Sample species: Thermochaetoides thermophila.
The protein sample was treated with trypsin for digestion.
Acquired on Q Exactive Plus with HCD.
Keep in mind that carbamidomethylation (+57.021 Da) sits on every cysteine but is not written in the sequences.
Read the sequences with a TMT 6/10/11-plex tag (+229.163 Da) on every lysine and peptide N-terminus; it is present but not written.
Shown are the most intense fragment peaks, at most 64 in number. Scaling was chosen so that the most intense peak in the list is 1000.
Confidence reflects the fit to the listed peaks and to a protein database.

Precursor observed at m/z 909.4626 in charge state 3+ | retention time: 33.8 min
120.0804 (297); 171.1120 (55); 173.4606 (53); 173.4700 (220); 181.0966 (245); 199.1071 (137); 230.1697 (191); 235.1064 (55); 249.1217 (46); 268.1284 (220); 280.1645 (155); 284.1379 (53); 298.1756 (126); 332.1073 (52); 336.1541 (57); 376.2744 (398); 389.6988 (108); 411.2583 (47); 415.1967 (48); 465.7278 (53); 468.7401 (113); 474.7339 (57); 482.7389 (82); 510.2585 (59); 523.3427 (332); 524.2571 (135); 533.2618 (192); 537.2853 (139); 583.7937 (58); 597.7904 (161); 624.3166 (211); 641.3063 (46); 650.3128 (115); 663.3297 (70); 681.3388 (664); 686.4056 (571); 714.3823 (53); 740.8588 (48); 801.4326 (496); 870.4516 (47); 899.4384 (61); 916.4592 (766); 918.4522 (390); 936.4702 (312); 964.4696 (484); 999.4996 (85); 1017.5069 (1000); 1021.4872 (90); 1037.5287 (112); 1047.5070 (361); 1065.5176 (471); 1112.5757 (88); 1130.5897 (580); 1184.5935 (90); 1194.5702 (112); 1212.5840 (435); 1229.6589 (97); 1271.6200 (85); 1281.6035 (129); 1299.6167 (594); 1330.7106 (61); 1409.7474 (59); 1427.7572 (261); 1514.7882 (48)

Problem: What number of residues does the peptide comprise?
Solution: Its length is 20 residues.

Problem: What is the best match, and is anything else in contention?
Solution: {"SGYSGPWTFSPTVLTN(deam)DYFK": 0.99}

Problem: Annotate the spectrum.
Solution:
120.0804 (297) [Imm-F]; 171.1120 (55) [PT-CO internal]; 173.4606 (53) [?]; 173.4700 (220) [?]; 181.0966 (245) [PT-H2O internal]; 199.1071 (137) [PT internal]; 230.1697 (191) [whole tag]; 235.1064 (55) [FS internal]; 249.1217 (46) [TF internal]; 268.1284 (220) [?]; 280.1645 (155) [PTV-H2O internal]; 284.1379 (53) [PW internal]; 298.1756 (126) [PTV internal]; 332.1073 (52) [TN(deam)D internal]; 336.1541 (57) [TFS internal]; 376.2744 (398) [y1]; 389.6988 (108) [?]; 411.2583 (47) [PTVL internal]; 415.1967 (48) [?]; 465.7278 (53) [?]; 468.7401 (113) [?]; 474.7339 (57) [?]; 482.7389 (82) [?]; 510.2585 (59) [?]; 523.3427 (332) [y2]; 524.2571 (135) [?]; 533.2618 (192) [?]; 537.2853 (139) [b3]; 583.7937 (58) [?]; 597.7904 (161) [?]; 624.3166 (211) [b4]; 641.3063 (46) [?]; 650.3128 (115) [?]; 663.3297 (70) [b5-H2O]; 681.3388 (664) [b5]; 686.4056 (571) [y3]; 714.3823 (53) [y10++]; 740.8588 (48) [?]; 801.4326 (496) [y4]; 870.4516 (47) [?]; 899.4384 (61) [y5-NH3]; 916.4592 (766) [y5]; 918.4522 (390) [?]; 936.4702 (312) [a7]; 964.4696 (484) [b7]; 999.4996 (85) [y6-H2O]; 1017.5069 (1000) [y6]; 1021.4872 (90) [?]; 1037.5287 (112) [a8]; 1047.5070 (361) [b8-H2O]; 1065.5176 (471) [b8]; 1112.5757 (88) [y7-H2O]; 1130.5897 (580) [y7]; 1184.5935 (90) [a9]; 1194.5702 (112) [b9-H2O]; 1212.5840 (435) [b9]; 1229.6589 (97) [y8]; 1271.6200 (85) [a10]; 1281.6035 (129) [b10-H2O]; 1299.6167 (594) [b10]; 1330.7106 (61) [y9]; 1409.7474 (59) [y10-H2O]; 1427.7572 (261) [y10]; 1514.7882 (48) [y11]

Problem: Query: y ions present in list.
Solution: y1, y2, y3, y4, y5, y6, y7, y8, y9, y10 and y11.